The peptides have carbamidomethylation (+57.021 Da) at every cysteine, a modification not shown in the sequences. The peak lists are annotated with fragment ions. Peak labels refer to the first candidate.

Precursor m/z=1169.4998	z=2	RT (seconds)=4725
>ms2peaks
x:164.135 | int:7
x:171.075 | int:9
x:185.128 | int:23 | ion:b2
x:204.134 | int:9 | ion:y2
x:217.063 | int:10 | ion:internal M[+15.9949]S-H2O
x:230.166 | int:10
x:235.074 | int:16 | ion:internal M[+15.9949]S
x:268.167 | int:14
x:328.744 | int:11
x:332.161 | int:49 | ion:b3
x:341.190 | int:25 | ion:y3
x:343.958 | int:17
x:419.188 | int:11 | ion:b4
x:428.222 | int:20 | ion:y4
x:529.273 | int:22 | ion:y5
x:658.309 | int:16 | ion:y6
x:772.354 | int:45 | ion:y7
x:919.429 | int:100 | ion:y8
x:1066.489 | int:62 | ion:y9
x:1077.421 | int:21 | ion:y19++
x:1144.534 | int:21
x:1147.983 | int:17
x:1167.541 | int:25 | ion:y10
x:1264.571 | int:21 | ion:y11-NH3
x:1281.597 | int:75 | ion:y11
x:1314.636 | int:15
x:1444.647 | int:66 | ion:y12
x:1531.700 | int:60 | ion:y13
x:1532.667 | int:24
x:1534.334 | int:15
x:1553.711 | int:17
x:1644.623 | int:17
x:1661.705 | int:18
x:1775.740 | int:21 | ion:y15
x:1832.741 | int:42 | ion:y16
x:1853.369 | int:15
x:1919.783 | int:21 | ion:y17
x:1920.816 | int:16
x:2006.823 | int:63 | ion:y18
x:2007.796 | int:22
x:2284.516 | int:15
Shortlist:
1. AIM[+15.9949]SSGDESYNTFFNETSHGK, 0.99
Error: -0.2 ppm
Intensity explained: 75%
Bonds covered: 17 of 20
From protein: TUBA (MEDL_33613, A0A8S3SH29)
Protein positions: 1043-1063
Species: Mytilus edulis
Observed mass: 2336.985 Da

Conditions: Biological source: Mytilus edulis. Proteolytic enzyme: trypsin. Recorded on Q Exactive.